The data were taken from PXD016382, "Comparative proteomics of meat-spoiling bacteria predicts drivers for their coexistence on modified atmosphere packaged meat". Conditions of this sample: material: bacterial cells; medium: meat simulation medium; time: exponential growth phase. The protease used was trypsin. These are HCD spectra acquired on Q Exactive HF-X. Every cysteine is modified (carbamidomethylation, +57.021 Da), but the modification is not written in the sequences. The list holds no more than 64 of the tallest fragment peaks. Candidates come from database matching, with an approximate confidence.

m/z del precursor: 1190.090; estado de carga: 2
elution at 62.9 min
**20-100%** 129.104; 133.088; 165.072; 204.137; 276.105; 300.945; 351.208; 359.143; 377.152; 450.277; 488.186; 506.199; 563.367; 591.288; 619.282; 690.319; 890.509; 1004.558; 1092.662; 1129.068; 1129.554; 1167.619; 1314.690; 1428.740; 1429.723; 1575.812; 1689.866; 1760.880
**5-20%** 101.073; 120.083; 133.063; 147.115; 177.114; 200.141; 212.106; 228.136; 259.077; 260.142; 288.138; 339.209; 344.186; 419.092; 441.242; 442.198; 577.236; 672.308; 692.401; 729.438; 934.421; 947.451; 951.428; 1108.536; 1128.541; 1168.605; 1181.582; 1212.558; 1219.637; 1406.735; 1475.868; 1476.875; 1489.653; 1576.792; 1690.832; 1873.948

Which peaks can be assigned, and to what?
y8 890.509, b2 276.105, y3 351.208, b4 506.199, y4 450.277, y9 1004.558, y10 1167.619, y2 204.137, y12 1428.740, y15 1760.880, b4-H2O 488.186, b3 377.152, y5 563.367, b5 619.282, y11 1314.690, y14 1689.866, y13 1575.812, y1-H2O 129.104, a5 591.288, b6 690.319, b3-H2O 359.143, y1 147.115, b2-NH3 259.077, b8 951.428, y6 692.401, int TEI 344.186, precursor-NH3++ 1181.582, b4-CH4SO 442.198, b12 1489.653, b8-NH3 934.421, b2-CH4SO 212.106, b6-H2O 672.308, b10 1212.558, int PTEI 441.242, imm Q 101.073, imm F 120.083, y16 1873.948

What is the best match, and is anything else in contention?
M[+15.9949]QTEIANFNFYNPTEIVFGK, 0.99